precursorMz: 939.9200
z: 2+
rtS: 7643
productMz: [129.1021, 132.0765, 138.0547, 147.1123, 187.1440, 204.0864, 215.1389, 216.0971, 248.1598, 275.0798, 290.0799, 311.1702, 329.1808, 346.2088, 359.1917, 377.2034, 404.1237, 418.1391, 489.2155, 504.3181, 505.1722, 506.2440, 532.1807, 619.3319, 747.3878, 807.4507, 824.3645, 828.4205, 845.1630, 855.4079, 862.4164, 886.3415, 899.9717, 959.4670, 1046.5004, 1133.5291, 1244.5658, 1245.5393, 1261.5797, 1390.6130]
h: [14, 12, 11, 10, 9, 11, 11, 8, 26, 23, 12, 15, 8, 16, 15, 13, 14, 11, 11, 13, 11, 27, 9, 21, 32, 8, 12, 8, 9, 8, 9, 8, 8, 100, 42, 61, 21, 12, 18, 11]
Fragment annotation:
ion	m/z
y1+	147.1123
y2+	248.1598
y3+	377.2034
y4+	506.2440
y5+	619.3319
y7+	747.3878
y8+	862.4164
y9+	959.4670
y10+	1046.5004
y11+	1133.5291
y12+	1261.5797
y13+	1390.6130
b2+	215.1389
b3+	329.1808
b4+	489.2155
y1-H2O+	129.1021
y3-H2O+	359.1917
y12-NH3+	1244.5658
b3-H2O+	311.1702
a2+	187.1440
int. TN	216.0971
int. NC(cam)	275.0798
int. C(cam)E	290.0799
int. NC(cam)E	404.1237
int. C(cam)EQ	418.1391
int. TNC(cam)E	505.1722
int. NC(cam)EQ	532.1807
Sequence: ITNC(cam)EQSSPDGALEETK
Confidence: confident, 99%
Modified residues: carbamidomethylation on C4
Share of listed intensity explained: 80%
Backbone bonds with an ion: 14 of 16
Observed mass: 1877.825 Da
Order not fixed by the main ion series: I1-T2, G11-A12

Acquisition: Sample organism: Homo sapiens. Experimental condition: material: ejaculated spermatozoa. The digest was prepared with trypsin. Fragmentation method: HCD.